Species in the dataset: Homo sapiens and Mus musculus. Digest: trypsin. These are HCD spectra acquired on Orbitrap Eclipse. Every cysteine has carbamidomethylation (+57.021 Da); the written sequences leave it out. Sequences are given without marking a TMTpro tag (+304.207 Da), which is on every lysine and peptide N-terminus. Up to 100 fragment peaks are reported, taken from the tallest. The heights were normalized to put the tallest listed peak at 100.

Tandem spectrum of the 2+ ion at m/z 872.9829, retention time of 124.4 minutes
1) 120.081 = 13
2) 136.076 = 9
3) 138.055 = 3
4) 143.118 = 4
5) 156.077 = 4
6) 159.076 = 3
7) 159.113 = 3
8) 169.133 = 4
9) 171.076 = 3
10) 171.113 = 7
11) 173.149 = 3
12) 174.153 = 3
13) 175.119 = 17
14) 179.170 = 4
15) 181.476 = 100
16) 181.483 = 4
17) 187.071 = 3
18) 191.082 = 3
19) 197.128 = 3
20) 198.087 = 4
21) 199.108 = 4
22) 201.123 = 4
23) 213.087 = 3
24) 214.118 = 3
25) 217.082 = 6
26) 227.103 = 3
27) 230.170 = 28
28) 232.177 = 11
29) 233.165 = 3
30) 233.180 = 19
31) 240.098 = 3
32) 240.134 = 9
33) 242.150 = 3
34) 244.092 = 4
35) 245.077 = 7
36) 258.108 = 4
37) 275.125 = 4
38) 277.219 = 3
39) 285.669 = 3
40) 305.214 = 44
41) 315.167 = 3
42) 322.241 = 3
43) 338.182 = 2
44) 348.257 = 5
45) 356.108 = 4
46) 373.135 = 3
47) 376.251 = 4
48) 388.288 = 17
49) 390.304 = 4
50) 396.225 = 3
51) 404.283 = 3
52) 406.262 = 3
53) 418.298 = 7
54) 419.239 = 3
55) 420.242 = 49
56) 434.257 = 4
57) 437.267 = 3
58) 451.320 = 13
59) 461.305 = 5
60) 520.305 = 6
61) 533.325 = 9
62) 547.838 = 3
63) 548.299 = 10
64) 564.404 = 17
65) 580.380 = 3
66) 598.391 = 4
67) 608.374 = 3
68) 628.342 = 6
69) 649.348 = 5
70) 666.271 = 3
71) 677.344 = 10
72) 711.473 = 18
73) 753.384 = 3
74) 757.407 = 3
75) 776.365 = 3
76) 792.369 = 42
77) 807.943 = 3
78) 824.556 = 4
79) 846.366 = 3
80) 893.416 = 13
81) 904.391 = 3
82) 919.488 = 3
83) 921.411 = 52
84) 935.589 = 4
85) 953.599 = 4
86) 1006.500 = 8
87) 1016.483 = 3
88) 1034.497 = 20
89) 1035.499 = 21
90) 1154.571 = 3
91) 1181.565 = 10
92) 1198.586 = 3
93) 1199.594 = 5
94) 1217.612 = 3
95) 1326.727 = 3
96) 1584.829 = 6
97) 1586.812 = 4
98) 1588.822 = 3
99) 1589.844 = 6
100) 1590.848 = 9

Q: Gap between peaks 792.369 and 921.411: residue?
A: With a residue mass of 129.043, glutamate (E) matches the gap of 129.042.

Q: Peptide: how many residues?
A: Its length is 9 residues.

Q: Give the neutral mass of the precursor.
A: In daltons, 1743.951, from (m/z − 1.00728) × 2.

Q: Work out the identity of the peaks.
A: y2 +KL = 564.404; y3 +F = 711.473; y4 +I = 824.556; y5 +E = 953.599; b1 +D = 420.242; b2 +Q = 548.299; b3 +E = 677.344; b4 +D = 792.369; b5 +E = 921.411; b6 +I = 1034.497; b7 +F = 1181.565; y5-H2O = 935.589; b5-NH3 = 904.391; b6-H2O = 1016.483; a2 = 520.305; a3 = 649.348; a5 = 893.416; a6 = 1006.500; internal-QED = 373.135; imm F = 120.081; whole tag = 305.214; b6 M+1 = 1035.499

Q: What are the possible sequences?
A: DQEDEIFKL
Estimated confidence: almost certain